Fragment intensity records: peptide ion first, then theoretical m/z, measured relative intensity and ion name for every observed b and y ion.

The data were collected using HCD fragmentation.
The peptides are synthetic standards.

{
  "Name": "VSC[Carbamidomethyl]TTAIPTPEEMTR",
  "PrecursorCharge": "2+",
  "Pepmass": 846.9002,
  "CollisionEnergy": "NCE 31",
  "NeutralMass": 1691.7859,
  "peaks": [[175.119, 14, "y1"], [187.108, 5, "b2"], [276.167, 1, "y2"], [347.138, 3, "b3"], [448.186, 1, "b4"], [480.726, 1, "y8(2+)"], [536.250, 2, "y4"], [549.234, 1, "b5"], [620.271, 5, "b6"], [665.292, 1, "y5"], [762.345, 9, "y6"], [863.393, 1, "y7"], [931.455, 1, "b9"], [960.445, 100, "y8"], [1073.530, 16, "y9"], [1144.567, 11, "y10"], [1245.614, 5, "y11"], [1346.662, 3, "y12"]]
}

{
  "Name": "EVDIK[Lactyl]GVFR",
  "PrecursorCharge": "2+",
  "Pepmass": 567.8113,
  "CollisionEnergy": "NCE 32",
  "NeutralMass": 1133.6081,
  "peaks": [[175.119, 23, "y1"], [229.118, 21, "b2"], [322.187, 20, "y2"], [329.176, 1, "b5(2+)"], [339.700, 11, "y5(2+)"], [344.145, 14, "b3"], [396.242, 4, "y6(2+)"], [421.256, 8, "y3"], [457.229, 4, "b4"], [478.277, 100, "y4"], [503.290, 1, "y8(2+)"], [657.345, 1, "b5"], [678.393, 81, "y5"], [791.477, 21, "y6"], [906.504, 78, "y7"], [960.504, 1, "b8"], [1005.573, 2, "y8"]]
}

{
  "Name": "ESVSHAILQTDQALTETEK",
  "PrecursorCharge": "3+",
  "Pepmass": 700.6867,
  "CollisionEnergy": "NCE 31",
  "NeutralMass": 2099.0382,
  "peaks": [[147.113, 49, "y1"], [217.082, 32, "b2"], [276.155, 37, "y2"], [304.150, 4, "y5(2+)"], [316.150, 2, "b3"], [360.692, 9, "y6(2+)"], [362.685, 4, "b7(2+)"], [377.203, 53, "y3"], [396.211, 4, "y7(2+)"], [403.182, 2, "b4"], [419.227, 2, "b8(2+)"], [483.256, 13, "b9(2+)"], [506.246, 38, "y4"], [517.754, 2, "y9(2+)"], [533.780, 33, "b10(2+)"], [540.241, 7, "b5"], [568.278, 4, "y10(2+)"], [591.293, 14, "b11(2+)"], [607.293, 100, "y5"], [611.278, 61, "b6"], [632.307, 1, "y11(2+)"], [655.323, 14, "b12(2+)"], [690.841, 15, "b13(2+)"], [720.377, 96, "y6"], [724.362, 85, "b7"], [747.383, 1, "b14(2+)"], [791.415, 98, "y7"], [797.907, 2, "b15(2+)"], [837.446, 53, "b8"], [919.473, 54, "y8"], [942.489, 3, "y17(2+)"], [965.505, 36, "b9"], [1034.500, 46, "y9"], [1066.553, 28, "b10"], [1135.548, 31, "y10"], [1181.580, 15, "b11"], [1263.606, 1, "y11"], [1309.638, 1, "b12"], [1376.690, 1, "y12"], [1380.675, 4, "b13"]]
}

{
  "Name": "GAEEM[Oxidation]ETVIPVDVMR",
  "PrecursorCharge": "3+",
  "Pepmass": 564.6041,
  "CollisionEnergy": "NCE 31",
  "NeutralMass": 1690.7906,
  "peaks": [[129.066, 13, "b2"], [175.119, 39, "y1"], [306.159, 7, "y2"], [358.692, 39, "y6(2+)"], [387.151, 2, "b4"], [405.228, 13, "y3"], [415.234, 3, "y7(2+)"], [520.255, 28, "y4"], [534.186, 2, "b5"], [619.323, 14, "y5"], [663.229, 4, "b6"], [716.376, 100, "y6"], [717.852, 4, "y12(2+)"], [764.277, 4, "b7"], [829.460, 2, "y7"], [863.345, 10, "b8"], [976.429, 3, "b9"], [1073.482, 9, "b10"]]
}

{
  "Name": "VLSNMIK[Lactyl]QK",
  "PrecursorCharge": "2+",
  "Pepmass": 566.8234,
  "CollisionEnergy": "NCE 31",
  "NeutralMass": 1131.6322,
  "peaks": [[147.113, 30, "y1"], [213.160, 57, "b2"], [275.171, 12, "y2"], [300.192, 9, "b3"], [414.235, 14, "b4"], [475.287, 63, "y3"], [517.289, 2, "y8(2+)"], [545.275, 14, "b5"], [588.372, 32, "y4"], [719.412, 12, "y5"], [833.455, 22, "y6"], [920.487, 100, "y7"], [1033.571, 5, "y8"]]
}

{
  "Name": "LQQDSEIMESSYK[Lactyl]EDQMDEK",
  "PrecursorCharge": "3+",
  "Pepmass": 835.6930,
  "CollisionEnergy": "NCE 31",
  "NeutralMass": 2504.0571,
  "peaks": [[147.113, 100, "y1"], [242.150, 32, "b2"], [276.155, 68, "y2"], [370.208, 3, "b3"], [391.182, 40, "y3"], [485.235, 33, "b4"], [522.223, 27, "y4"], [547.737, 12, "y8(2+)"], [650.281, 22, "y5"], [701.310, 28, "b6"], [765.308, 55, "y6"], [814.394, 60, "b7"], [894.351, 44, "y7"], [945.435, 22, "b8"], [1068.435, 4, "y17(2+)"], [1094.467, 54, "y8"], [1248.541, 11, "b11"], [1257.530, 2, "y9"], [1344.562, 5, "y10"], [1411.605, 2, "b12"], [1431.594, 3, "y11"]]
}